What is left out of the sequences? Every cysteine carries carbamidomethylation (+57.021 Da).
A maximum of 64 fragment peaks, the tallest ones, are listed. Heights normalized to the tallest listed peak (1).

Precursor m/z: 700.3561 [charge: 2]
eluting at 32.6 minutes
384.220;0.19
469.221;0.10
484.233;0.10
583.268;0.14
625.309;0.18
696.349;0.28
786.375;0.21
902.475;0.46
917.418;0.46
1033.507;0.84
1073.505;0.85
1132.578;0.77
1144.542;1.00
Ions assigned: 786.38 [y9], 917.42 [y10 +M], 1073.51 [y12 +GV], 1144.54 [y13 +A], 384.22 [b5], 469.22 [internal MSHI]
Hits: {"VGVAGVMSHISTGGGA": "90%"}
Modified residues: none
Precursor error: +3.6 ppm
Bond coverage: 5 of 15
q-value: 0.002
Peptide ends: one end was not made by the enzyme

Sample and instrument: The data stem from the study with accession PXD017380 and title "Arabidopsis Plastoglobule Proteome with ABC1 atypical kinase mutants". Species: Arabidopsis thaliana. Recorded for this sample: strain: Col-0; time: 2.5 weeks growth; medium: soil, 16 hour photoperiod. Protein cleavage by trypsin. Analysis was carried out on Q Exactive.